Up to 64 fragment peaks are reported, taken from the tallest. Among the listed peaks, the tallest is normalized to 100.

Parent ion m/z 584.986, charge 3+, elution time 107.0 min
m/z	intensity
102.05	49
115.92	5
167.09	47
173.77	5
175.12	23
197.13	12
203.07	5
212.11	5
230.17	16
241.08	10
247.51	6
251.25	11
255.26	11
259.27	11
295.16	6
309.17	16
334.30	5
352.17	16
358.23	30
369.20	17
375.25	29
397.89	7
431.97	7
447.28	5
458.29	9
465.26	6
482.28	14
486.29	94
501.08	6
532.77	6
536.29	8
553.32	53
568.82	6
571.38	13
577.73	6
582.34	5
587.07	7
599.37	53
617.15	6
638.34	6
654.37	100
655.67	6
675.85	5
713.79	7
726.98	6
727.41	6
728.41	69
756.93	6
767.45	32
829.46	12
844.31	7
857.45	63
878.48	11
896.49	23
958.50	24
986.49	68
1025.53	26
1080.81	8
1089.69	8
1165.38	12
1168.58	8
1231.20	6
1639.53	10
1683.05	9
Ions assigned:
175.12  y1 +R
369.20  y2 +H[Carbamidomethyl]
482.28  y3 +I
553.32  y4 +A
654.37  y5 +T
767.45  y6 +I
896.49  y7 +E
1025.53  y8 +E
358.23  b1 +[TMT6plex]-Q
486.29  b2 +Q
599.37  b3 +L
728.41  b4 +E
857.45  b5 +E
986.49  b6 +E
352.17  y2-NH3
465.26  y3-NH3
536.29  y4-NH3
878.48  y7-H2O
582.34  b3-NH3
458.29  a2
571.38  a3
829.46  a5
958.50  a6
102.05  immonium E
230.17  whole tag
Best hit: [TMT6plex]-QQLEEEITAIH[Carbamidomethyl]R, 0.90
Modified residues: a TMT 6/10/11-plex tag on the N-terminus and carbamidomethylation on H11; Elemental formula: C72[13C]4H126N21[15N]O25; Calculated monoisotopic mass: 1751.9369 Da; Intensity explained: 71%; Taxon: Mytilus galloprovincialis; Measured neutral mass: 1751.936 Da; Order taken from the database: none

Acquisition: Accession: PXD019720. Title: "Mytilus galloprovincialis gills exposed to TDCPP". This sample is of Mytilus galloprovincialis origin. Protease used: trypsin. Tandem mass spectra were obtained on LTQ Orbitrap Elite.